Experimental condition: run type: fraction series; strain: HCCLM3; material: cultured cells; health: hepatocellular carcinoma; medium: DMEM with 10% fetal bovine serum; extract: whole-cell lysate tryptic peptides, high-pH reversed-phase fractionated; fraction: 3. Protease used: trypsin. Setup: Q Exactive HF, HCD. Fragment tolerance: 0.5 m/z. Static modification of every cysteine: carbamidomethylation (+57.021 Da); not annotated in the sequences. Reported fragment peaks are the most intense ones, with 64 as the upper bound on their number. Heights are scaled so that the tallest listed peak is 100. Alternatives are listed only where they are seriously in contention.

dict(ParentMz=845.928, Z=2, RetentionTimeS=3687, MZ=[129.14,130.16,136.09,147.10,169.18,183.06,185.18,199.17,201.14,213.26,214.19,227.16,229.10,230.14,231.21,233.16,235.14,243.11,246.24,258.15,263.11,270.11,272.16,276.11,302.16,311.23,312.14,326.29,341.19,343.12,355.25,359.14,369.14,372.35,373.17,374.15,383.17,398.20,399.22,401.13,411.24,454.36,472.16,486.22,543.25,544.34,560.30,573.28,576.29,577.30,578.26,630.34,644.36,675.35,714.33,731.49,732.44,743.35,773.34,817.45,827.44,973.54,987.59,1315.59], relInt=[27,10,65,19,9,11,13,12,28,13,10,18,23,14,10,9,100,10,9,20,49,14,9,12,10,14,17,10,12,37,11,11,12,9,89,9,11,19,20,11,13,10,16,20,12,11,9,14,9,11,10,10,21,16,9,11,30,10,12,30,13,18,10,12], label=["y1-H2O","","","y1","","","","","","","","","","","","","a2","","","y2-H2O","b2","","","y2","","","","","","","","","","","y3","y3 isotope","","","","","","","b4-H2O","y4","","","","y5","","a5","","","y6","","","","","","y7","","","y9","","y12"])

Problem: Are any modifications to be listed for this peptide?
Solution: No, nothing to report.

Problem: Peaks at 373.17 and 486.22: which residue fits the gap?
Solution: The gap amounts to 113.05; the matching residue is leucine or isoleucine (L/I) at residue mass 113.08.

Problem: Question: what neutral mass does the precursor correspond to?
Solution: First m/z − 1.00728, then × 2: 1689.841 Da.

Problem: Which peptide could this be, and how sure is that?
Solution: YVLNDLEAEASLPEK
Certainty: 99%

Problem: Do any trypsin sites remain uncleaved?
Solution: No missed cleavages.

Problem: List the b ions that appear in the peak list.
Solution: b2.

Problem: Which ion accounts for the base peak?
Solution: m/z 235.14 is identified as a2, representing the first 2 residues (YV), charge 1+, minus CO.